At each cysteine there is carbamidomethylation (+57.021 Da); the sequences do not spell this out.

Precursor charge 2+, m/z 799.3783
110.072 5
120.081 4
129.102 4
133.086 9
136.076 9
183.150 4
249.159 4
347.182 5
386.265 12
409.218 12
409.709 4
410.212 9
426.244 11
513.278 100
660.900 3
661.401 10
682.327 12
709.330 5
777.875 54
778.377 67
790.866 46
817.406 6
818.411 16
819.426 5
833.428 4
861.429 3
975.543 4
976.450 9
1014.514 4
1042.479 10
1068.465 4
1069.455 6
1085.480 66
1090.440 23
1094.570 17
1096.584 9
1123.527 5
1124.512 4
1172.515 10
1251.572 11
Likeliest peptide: (carb)-FRQFGYQDSPGPR
Confidence: 90%
Modified residues: carbamylation on the N-terminus; Chemical formula: C71H100N22O21; Backbone bonds with an ion: 5 of 12; From protein: Zinc finger protein 24 (ZNF24, P17028); Residues: 55-67; Organism: Homo sapiens; Measured neutral mass: 1596.742 Da; Order not shown by the fragments: F1-R2, G5-D8, P10-R13
Interpreted peaks: 120.08 = F immonium | 136.08 = Y immonium | 347.18 = b2 | 409.22 = y4-NH3 | 426.24 = y4 | 513.28 = y5 | 790.87 = prec-NH3++ | 976.45 = y9 | 1068.47 = b8-NH3 | 1085.48 = b8 | 1123.53 = y10 | 1172.52 = b9 | 1251.57 = y11

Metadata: The sample was obtained from Homo sapiens. The sample: strain: U2OS; treatment: hydroxyurea; time: 2 h; extract: His10-SUMO-2 conjugate purification (denaturing). Proteolysis: trypsin. Fragmentation mode: HCD.